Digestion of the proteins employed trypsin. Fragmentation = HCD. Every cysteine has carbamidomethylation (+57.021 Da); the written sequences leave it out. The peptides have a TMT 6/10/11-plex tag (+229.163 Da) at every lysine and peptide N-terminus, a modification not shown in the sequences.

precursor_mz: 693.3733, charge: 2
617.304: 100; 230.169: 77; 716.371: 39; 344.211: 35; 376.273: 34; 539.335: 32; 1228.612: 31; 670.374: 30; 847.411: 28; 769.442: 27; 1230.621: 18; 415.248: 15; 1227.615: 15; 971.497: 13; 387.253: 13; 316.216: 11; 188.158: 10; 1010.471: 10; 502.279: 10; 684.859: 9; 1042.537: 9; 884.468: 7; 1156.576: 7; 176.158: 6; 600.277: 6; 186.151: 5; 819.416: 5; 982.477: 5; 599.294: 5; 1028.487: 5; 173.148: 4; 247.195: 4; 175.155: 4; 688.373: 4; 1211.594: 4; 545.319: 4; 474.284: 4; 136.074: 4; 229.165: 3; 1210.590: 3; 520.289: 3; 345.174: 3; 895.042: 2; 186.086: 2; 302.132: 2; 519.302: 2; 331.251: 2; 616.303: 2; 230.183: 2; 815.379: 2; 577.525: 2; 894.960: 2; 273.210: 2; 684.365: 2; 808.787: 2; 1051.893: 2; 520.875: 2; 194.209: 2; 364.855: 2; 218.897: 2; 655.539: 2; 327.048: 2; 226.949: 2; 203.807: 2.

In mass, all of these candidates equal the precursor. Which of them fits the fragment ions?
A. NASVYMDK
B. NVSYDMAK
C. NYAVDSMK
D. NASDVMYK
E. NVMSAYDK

Answer: D
Matched b and y fragment ions: 8 for A, 4 for B, 4 for C, 14 for D and 4 for E.

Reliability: 0.99
Labelled peaks: {"Y immonium": 136.074, "tag ion": 230.169, "int SDV": 302.132, "a1": 316.216, "b1": 344.211, "y1": 376.273, "a2": 387.253, "b2": 415.248, "a3": 474.284, "b3": 502.279, "y2": 539.335, "b4-H2O": 599.294, "b4-NH3": 600.277, "b4": 617.304, "y3": 670.374, "p-H2O²⁺": 684.365, "p-NH3²⁺": 684.859, "a5": 688.373, "b5": 716.371, "y4": 769.442, "a6": 819.416, "b6": 847.411, "y5": 884.468, "y6": 971.497, "a7": 982.477, "b7": 1010.471, "y7": 1042.537}